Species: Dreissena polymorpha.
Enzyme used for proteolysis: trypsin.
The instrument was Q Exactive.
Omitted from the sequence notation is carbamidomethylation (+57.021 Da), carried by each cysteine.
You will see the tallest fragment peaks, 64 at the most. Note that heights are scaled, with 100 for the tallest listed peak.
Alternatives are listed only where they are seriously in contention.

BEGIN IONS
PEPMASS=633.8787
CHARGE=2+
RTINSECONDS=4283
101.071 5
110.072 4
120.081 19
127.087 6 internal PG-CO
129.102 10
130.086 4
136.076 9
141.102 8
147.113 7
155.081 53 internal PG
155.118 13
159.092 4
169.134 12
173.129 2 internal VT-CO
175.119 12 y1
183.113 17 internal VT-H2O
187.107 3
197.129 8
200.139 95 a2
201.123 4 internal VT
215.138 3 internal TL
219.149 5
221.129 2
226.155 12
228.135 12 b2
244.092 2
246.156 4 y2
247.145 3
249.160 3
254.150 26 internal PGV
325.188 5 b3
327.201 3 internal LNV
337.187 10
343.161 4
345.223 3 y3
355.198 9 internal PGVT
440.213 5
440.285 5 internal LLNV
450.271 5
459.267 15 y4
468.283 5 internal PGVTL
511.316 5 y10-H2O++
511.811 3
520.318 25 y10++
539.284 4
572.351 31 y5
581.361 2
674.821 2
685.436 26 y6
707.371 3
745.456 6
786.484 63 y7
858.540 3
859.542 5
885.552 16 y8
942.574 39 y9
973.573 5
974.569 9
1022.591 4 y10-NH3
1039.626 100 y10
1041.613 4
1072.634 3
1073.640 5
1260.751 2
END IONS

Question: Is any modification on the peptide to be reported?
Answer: Negative.

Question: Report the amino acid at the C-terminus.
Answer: It is arginine (R).

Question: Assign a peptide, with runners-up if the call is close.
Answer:
1. NIPGVTLLNVAR: 99%
Apparently also in the isolation window: VPVQDVSVVDLTVRLEK/3 at m/z 632.70, with y1 147.113, b2 197.129, b5 539.284, y6 745.456, y7 858.540, y8 973.573, y9 1072.634